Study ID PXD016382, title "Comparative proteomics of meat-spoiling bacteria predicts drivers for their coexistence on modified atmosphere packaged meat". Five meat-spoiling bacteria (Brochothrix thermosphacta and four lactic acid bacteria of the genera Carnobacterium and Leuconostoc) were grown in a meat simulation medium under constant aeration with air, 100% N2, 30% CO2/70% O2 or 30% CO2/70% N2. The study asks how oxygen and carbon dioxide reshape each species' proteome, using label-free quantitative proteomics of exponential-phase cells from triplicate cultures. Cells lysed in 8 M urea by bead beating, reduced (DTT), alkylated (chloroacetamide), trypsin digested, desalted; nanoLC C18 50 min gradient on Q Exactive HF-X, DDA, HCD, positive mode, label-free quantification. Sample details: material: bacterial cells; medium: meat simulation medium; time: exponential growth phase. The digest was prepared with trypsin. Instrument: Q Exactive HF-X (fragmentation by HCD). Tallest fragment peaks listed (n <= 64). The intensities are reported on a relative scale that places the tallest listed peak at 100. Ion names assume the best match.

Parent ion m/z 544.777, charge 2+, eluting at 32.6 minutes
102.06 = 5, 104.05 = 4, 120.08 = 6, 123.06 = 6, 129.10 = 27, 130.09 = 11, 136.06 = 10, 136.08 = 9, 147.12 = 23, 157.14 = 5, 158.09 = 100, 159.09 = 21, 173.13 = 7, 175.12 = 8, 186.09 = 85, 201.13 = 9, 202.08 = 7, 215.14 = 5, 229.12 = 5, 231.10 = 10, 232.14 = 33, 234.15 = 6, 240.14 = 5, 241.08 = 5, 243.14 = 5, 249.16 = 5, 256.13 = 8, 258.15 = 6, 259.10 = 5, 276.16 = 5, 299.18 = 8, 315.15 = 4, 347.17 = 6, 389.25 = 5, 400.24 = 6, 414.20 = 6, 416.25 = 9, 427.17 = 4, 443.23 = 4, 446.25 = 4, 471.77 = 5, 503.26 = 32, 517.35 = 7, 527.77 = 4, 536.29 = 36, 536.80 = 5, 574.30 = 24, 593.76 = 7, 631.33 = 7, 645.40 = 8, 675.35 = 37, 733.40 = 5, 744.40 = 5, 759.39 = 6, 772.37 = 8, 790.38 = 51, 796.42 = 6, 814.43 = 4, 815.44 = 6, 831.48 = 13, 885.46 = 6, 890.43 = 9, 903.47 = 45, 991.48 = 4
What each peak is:
  158.09 a2
  175.12 y1
  186.09 b2
  201.13 internal-LD-CO
  229.12 internal-LD
  232.14 y2
  299.18 b3
  347.17 y3
  414.20 b4
  443.23 y9-H2O(2+)
  446.25 y4
  503.26 y5
  574.30 y6
  675.35 y7
  772.37 y8-H2O
  790.38 y8
  885.46 y9-H2O
  903.47 y9
Peptide call: [+57.0215]-GALDTAGVDGR (0.65); else none of these (0.35)